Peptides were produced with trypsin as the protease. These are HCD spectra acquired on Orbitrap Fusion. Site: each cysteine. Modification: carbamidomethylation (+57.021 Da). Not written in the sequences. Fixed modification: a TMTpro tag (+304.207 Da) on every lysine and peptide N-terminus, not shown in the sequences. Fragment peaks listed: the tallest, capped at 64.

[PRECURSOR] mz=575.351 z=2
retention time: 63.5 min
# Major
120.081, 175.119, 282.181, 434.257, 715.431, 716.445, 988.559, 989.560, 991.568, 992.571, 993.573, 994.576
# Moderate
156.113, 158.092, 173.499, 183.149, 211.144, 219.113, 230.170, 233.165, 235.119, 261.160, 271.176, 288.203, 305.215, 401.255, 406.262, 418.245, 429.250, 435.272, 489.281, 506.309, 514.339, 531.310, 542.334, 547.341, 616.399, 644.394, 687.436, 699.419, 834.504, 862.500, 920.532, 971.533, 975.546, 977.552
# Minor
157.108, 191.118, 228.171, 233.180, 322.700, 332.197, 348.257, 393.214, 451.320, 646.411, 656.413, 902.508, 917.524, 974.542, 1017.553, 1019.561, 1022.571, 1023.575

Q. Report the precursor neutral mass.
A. Multiplying (m/z − 1.00728) by 2 gives a neutral mass of 1148.687 Da.

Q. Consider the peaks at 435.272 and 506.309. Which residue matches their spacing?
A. With a residue mass of 71.037, alanine (A) matches the gap of 71.037.

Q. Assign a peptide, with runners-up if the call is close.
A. EPLAFLR
ID confidence: 0.99

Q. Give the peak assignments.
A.
m/z 120.081: imm(F)
m/z 157.108: y1-H2O
m/z 158.092: y1-NH3
m/z 175.119: y1
m/z 183.149: int(PL-CO)
m/z 191.118: int(AF-CO)
m/z 211.144: int(PL)
m/z 219.113: int(AF)
m/z 233.165: int(FL-CO)
m/z 261.160: int(FL)
m/z 271.176: y2-NH3
m/z 282.181: int(PLA)
m/z 288.203: y2
m/z 305.215: tag ion
m/z 332.197: int(LAF)
m/z 406.262: a1
m/z 418.245: y3-NH3
m/z 429.250: int(PLAF)
m/z 434.257: b1
m/z 435.272: y3
m/z 489.281: y4-NH3
m/z 506.309: y4
m/z 531.310: b2
m/z 542.334: int(PLAFL)
m/z 616.399: a3
m/z 644.394: b3
m/z 687.436: a4
m/z 699.419: y6-NH3
m/z 715.431: b4
m/z 716.445: y6
m/z 834.504: a5
m/z 862.500: b5

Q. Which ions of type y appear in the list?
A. y1, y2, y3, y4 and y6.

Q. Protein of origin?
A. Synaptoporin (Synpr, A0A8I5ZK40), residues 59 to 65.